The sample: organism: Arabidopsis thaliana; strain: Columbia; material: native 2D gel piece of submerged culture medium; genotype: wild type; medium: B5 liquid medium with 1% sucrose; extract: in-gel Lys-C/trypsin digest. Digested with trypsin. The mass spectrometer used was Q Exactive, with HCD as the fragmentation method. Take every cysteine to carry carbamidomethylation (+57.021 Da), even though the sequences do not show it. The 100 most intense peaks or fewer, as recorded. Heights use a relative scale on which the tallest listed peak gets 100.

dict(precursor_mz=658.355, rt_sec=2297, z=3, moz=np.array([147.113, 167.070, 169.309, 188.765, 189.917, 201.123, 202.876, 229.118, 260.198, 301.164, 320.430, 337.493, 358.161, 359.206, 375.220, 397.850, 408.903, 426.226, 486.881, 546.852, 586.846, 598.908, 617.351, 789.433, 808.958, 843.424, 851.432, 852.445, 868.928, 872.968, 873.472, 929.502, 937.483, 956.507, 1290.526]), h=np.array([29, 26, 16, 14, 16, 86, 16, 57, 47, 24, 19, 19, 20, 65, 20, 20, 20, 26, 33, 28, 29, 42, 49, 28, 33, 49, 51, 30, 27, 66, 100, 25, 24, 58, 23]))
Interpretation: VEETIRDILDTAIEDIK - confident, 99%
Modifications: none
Chemical formula: C85H145N21O32
Calculated monoisotopic mass: 1972.0365 Da
Precursor neutral mass: 1972.043 Da
Interpreted peaks: 147.113 y1; 260.198 y2; 375.220 y3; 617.351 y5; 789.433 y7; 872.968 y15 2+; 937.483 y16 2+; 229.118 b2; 358.161 b3; 843.424 b7; 956.507 b8; 201.123 a2; 873.472 y15 2+ isotope